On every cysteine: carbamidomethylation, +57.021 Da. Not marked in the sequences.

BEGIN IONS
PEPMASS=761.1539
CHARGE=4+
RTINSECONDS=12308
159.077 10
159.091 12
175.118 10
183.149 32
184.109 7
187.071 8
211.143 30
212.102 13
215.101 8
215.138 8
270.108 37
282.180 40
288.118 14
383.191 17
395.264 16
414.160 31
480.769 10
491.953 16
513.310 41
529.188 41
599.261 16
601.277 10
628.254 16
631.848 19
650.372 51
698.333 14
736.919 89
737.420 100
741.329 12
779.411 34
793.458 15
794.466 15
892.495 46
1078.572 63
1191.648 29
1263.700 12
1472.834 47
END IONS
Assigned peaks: 175.118 (y1), 513.310 (y5), 650.372 (y6), 779.411 (y7), 892.495 (y8), 1078.572 (y9), 1191.648 (y10), 631.848 (y11++), 1472.834 (y13), 736.919 (y13++), 793.458 (y14++), 187.071 (b2), 288.118 (b3), 270.108 (b3-H2O), 383.191 (b4-H2O), 599.261 (b6-H2O), 698.333 (b7-H2O), 159.077 (a2), 183.149 (internal IP-CO), 184.109 (internal PN-CO), 211.143 (internal IP), 212.102 (internal PN), 215.101 (internal DV), 215.138 (internal TL), 282.180 (internal PLA), 395.264 (internal IPLA), 414.160 (internal PNSD), 529.188 (internal PNSDD), 628.254 (internal PNSDDV), 159.091 (Imm-W), 737.420 (y13++ isotope)
Proposed peptides: {"DATLESVPNSDDVIIPLALWLEHGPALR": "high, 90%"}
Molecular formula: C137H217N35O43; Source protein: DUF934 domain-containing protein (PA1837, Q9I2Q8); Position in protein: 21-48; Protein's organism: Pseudomonas aeruginosa

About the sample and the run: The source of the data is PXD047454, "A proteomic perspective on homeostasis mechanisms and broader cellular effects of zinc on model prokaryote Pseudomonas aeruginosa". Species of origin: Pseudomonas aeruginosa PAO1. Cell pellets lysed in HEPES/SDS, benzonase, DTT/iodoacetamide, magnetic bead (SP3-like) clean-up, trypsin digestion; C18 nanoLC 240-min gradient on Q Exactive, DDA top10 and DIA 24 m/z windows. The sample: material: cells; medium: M9 minimal medium; time: 16 h (mid-log phase). Protease used: trypsin. Mass spectrometer: Q Exactive.